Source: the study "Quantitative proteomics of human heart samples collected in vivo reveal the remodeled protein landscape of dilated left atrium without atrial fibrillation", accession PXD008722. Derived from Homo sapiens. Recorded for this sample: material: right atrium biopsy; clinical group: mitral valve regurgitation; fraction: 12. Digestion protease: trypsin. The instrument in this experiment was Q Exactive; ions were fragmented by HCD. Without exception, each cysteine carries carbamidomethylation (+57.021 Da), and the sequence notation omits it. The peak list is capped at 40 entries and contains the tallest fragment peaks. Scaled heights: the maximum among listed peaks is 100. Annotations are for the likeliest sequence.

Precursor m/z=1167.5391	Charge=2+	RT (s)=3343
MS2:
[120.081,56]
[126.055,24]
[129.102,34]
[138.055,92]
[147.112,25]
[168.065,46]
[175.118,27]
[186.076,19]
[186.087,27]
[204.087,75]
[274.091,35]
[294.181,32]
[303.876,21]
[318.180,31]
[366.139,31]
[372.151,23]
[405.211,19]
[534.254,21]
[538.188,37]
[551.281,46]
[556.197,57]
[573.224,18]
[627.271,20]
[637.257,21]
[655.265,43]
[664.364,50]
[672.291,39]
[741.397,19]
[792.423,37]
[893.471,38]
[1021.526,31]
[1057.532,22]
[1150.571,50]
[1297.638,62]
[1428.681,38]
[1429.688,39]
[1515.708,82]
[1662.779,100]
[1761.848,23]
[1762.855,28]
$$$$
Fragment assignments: 120.081 = immonium F | 129.102 = y1-H2O+ | 147.112 = y1+ | 186.087 = b3+ | 294.181 = y2+ | 372.151 = b5+ | 405.211 = y3-H2O+ | 534.254 = y4-NH3+ | 551.281 = y4+ | 556.197 = b7-NH3+ | 573.224 = b7+ | 655.265 = b8-NH3+ | 664.364 = y5+ | 672.291 = b8+ | 792.423 = y6+ | 893.471 = y7+ | 1021.526 = y8+ | 1150.571 = y9+ | 1297.638 = y10+ | 1428.681 = y11+ | 1429.688 = y11+ isotope | 1515.708 = y12+ | 1662.779 = y13+ | 1761.848 = y14+ | 1762.855 = y14+ isotope
Peptide candidates: {"AGGAN(+0.98)SNVFSMFEQTQIQEFK": 0.95}
Formula: C102H152N26O35S | Monoisotopic mass: 2333.0634 Da | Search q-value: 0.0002 | Protein's organism: Homo sapiens